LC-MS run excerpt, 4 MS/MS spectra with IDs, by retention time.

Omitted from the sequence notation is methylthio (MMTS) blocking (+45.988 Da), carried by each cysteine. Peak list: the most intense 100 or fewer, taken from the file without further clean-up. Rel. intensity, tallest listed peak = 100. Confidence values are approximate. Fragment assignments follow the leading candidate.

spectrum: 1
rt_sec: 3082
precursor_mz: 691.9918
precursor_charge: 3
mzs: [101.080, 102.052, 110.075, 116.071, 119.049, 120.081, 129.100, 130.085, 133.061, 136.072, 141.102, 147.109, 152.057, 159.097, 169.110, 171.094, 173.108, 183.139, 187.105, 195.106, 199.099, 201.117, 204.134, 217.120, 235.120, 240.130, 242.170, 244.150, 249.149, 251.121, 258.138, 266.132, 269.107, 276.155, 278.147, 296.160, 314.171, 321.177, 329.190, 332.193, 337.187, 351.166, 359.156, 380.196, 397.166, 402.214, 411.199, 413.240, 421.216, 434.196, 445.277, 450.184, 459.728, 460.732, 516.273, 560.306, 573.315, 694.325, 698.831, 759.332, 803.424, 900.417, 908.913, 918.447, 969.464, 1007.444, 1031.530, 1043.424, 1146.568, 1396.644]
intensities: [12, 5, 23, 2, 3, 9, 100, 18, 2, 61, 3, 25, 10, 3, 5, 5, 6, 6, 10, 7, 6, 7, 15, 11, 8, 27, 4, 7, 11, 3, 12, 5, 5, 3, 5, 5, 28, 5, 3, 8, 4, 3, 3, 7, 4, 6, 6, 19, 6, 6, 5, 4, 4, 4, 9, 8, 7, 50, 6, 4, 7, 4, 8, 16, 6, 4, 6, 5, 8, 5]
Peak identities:
204.13  y2
332.19  y3
445.28  y4
560.31  y5
803.42  y7
402.21  y7^2
918.45  y8
459.73  y8^2
1031.53  y9
516.27  y9^2
1146.57  y10
1396.64  y12
698.83  y12^2
908.91  y15^2
421.22  b3
1043.42  b8
129.10  y1-H2O
130.09  y1-NH3
187.11  y2-NH3
900.42  y15-NH3^2
240.13  b2-H2O
359.16  int(DDK)
Leading candidate: EKYEQSYDIDDKDIQGK (almost certain)
Modifications: none | Chemical formula: C89H136N22O35 | Theoretical neutral mass: 2072.9538 Da | Intensity explained: 39%

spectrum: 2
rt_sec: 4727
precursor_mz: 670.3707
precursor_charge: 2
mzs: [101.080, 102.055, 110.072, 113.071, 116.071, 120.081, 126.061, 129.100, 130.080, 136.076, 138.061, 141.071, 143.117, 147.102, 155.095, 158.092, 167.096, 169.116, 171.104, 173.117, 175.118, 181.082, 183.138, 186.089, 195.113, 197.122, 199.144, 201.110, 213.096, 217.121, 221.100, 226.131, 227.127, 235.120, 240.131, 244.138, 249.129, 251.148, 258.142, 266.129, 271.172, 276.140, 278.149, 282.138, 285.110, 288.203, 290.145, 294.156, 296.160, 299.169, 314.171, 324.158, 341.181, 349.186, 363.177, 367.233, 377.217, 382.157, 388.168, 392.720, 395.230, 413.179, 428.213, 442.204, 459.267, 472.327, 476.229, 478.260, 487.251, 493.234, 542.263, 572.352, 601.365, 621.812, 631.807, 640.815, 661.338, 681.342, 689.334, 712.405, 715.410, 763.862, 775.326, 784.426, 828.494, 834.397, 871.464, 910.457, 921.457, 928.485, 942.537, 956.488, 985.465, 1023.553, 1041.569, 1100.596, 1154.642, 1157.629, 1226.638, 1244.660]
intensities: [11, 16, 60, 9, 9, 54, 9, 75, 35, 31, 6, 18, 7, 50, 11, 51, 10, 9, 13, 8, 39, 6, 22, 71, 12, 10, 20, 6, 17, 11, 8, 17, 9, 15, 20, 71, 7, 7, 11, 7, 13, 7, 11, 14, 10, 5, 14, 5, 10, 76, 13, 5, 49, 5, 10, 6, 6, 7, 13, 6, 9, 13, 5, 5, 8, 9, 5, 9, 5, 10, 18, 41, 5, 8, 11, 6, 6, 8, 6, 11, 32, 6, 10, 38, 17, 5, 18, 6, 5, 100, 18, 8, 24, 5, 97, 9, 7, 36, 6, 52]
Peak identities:
175.12  y1
459.27  y5
572.35  y6
784.43  y8
392.72  y8^2
871.46  y9
928.49  y10
1041.57  y11
1154.64  y12
186.09  b2
299.17  b3
1023.55  y11-H2O
395.23  b4-NH3
921.46  b10-NH3
158.09  a2
271.17  a3
Leading candidate: NAIIGSPDIGGVAR (almost certain)
Modifications: none | Chemical formula: C57H98N18O19 | Theoretical neutral mass: 1338.7256 Da | Intensity explained: 31% | Protein's organism: Campylobacter jejuni

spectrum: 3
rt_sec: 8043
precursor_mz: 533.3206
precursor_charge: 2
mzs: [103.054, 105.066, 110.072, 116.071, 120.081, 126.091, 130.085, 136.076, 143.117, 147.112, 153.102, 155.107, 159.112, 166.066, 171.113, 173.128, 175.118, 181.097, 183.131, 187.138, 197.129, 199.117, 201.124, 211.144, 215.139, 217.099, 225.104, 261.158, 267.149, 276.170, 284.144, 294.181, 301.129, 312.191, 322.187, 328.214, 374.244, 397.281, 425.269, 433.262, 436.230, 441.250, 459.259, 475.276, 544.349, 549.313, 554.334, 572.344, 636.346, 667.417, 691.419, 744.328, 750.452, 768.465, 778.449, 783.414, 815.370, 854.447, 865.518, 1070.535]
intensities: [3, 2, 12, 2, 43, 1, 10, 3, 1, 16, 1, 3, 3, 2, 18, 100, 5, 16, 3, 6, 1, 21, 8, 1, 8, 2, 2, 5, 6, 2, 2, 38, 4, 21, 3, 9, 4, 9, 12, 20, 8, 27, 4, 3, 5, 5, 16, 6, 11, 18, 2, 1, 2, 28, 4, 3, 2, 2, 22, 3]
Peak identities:
147.11  y1
294.18  y2
441.25  y3
554.33  y4
667.42  y5
768.47  y6
865.52  y7
433.26  y7^2
201.12  b2
130.09  y1-NH3
276.17  y2-H2O
750.45  y6-H2O
173.13  a2
197.13  int(TL-H2O)
211.14  int(IP)
215.14  int(TL)
261.16  int(IF)
312.19  int(IPT)
374.24  int(LIF)
572.34  int(PTLIF)
120.08  F immonium
Leading candidate: SIPTLIFFK (almost certain)
Modifications: none | Chemical formula: C54H84N10O12 | Theoretical neutral mass: 1064.6270 Da | Intensity explained: 66% | Protein's organism: Campylobacter jejuni
Further peaks fit a co-eluting peptide: NLYHSEAFSINFR (3+, m/z 533.26): y1 175.12, y2 322.19, y3 436.23, y4 549.31, y5 636.35, b6 744.33, y6 783.41, b7 815.37, y7 854.45

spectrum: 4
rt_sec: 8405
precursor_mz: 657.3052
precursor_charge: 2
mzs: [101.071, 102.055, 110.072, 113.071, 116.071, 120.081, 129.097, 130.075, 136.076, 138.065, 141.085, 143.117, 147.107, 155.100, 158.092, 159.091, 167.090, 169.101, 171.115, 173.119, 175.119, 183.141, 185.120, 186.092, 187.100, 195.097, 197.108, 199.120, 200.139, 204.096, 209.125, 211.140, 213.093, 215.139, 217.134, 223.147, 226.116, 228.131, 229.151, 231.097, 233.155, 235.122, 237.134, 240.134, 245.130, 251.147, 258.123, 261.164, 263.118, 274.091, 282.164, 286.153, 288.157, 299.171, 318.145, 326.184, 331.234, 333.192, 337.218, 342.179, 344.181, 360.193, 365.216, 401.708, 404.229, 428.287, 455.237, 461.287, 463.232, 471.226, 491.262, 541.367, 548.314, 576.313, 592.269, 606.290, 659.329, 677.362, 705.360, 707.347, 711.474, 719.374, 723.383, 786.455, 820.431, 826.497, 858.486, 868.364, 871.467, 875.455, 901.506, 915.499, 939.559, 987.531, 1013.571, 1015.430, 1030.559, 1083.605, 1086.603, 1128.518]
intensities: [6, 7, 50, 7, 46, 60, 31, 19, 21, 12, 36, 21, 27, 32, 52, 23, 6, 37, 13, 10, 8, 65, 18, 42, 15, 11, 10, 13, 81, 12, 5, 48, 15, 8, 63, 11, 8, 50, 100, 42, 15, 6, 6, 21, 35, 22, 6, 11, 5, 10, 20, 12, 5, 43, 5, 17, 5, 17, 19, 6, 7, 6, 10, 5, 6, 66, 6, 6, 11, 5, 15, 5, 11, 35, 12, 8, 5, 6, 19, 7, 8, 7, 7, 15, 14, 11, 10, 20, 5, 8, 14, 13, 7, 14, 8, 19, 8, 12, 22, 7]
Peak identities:
333.19  y2
404.23  y3
491.26  y4
606.29  y5
719.37  y6
360.19  y6^2
868.36  y7
1015.43  y8
1128.52  y9
299.17  b3
158.09  a2
120.08  F immonium
159.09  W immonium
Leading candidate: NALFCLDSAWK (highly likely)
Modifications: only the fixed ones | Chemical formula: C59H88N14O16S2 | Theoretical neutral mass: 1312.5944 Da | Intensity explained: 15% | Protein's organism: Bos taurus

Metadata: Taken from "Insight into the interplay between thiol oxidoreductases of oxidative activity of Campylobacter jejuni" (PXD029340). Origin (species): Campylobacter jejuni subsp. jejuni 81116. Proteins were digested with trypsin. The experiment used Q Exactive as its mass spectrometer.